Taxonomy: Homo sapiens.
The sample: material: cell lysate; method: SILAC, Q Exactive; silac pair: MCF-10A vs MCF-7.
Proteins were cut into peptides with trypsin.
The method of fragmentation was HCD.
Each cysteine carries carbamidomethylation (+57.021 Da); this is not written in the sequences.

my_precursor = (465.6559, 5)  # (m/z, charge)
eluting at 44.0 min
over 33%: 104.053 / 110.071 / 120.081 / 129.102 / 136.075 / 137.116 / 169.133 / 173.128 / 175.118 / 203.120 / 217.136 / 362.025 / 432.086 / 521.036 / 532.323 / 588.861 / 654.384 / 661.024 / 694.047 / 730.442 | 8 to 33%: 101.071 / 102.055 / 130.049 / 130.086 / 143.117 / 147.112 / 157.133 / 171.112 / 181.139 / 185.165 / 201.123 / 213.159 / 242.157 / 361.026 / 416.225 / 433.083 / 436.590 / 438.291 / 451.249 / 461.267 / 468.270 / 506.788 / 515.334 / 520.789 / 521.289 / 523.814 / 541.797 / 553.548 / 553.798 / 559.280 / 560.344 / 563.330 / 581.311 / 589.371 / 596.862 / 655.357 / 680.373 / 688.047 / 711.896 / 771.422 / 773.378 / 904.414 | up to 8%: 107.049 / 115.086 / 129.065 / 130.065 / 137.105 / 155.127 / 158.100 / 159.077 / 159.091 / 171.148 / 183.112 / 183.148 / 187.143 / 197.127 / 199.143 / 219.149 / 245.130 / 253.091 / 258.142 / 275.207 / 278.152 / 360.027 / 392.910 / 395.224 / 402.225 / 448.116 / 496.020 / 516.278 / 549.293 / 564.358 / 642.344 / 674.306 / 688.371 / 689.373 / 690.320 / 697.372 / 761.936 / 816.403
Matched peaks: 175.12 y(1); 468.27 y(7)^2; 532.32 y(8)^2; 588.86 y(9)^2; 392.91 y(9)^3; 654.38 y(10)^2; 436.59 y(10)^3; 711.90 y(11)^2; 661.02 y(16)^3; 694.05 y(17)^3; 245.13 b(2); 217.14 a(2); 102.06 imm. E; 104.05 imm. M; 120.08 imm. F
Top candidate: IMVSRSEVDMLKIRSEFKR, probability 0.90
Mods: none | Chemical formula: C100H174N30O29S2 | Monoisotopic mass: 2323.2504 Da | Precursor mass error: -3.1 ppm | Residues whose order the peaks leave open: I1-M2, S4-V8, I13-K18